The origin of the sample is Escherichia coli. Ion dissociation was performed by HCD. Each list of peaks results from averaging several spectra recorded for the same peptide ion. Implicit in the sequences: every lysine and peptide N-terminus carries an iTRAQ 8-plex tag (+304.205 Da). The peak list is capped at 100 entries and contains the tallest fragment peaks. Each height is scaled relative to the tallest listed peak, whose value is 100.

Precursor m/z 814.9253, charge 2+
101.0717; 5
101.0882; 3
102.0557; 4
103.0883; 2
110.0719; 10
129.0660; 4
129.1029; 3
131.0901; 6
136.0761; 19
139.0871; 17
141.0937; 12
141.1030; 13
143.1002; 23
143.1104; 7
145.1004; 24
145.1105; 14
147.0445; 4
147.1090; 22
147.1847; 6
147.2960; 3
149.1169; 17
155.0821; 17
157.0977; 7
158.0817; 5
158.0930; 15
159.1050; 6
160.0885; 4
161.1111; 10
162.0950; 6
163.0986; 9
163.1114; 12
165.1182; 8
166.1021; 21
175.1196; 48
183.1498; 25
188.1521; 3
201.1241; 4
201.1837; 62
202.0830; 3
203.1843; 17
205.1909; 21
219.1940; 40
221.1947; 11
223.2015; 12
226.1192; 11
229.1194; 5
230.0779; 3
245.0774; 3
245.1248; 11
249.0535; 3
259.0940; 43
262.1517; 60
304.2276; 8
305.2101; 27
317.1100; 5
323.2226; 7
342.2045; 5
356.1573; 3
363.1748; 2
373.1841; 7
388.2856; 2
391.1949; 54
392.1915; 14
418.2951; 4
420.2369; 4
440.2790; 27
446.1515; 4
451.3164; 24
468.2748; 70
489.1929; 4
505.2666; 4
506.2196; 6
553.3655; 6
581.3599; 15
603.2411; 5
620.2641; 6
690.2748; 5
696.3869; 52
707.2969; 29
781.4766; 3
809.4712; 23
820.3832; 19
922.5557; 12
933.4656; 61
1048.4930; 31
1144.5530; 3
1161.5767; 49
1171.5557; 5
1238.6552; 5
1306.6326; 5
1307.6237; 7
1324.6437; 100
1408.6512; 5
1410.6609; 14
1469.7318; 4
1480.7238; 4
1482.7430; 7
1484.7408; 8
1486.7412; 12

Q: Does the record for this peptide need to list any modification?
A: No, nothing to report.

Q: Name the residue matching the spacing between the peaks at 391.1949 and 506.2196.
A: Delta = 115.0247; match: aspartate (D) (residue mass 115.0269).

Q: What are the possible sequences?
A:
  YLDLISNDESR (0.99)

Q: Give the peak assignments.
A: 175.1196 (y1) | 262.1517 (y2) | 391.1949 (y3) | 506.2196 (y4) | 620.2641 (y5) | 707.2969 (y6) | 820.3832 (y7) | 933.4656 (y8) | 1048.4930 (y9) | 1161.5767 (y10) | 468.2748 (b1) | 581.3599 (b2) | 696.3869 (b3) | 809.4712 (b4) | 922.5557 (b5) | 1238.6552 (b8) | 158.0930 (y1-NH3) | 245.1248 (y2-NH3) | 373.1841 (y3-H2O) | 489.1929 (y4-NH3) | 603.2411 (y5-NH3) | 690.2748 (y6-NH3) | 1144.5530 (y10-NH3) | 440.2790 (a1) | 553.3655 (a2) | 781.4766 (a4) | 201.1241 (internal-IS) | 202.0830 (internal-SN) | 229.1194 (internal-LD) | 230.0779 (internal-ND) | 245.0774 (internal-DE) | 317.1100 (internal-SND) | 342.2045 (internal-LDL) | 446.1515 (internal-SNDE) | 102.0557 (Imm-E) | 136.0761 (Imm-Y) | 305.2101 (tag ion) | 392.1915 (y3+i)

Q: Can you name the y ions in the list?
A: y1, y2, y3, y4, y5, y6, y7, y8, y9 and y10.

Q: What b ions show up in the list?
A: b1, b2, b3, b4, b5 and b8.

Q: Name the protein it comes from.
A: Lysine--tRNA ligase (lysS, P0A8N3), residues 171 to 181.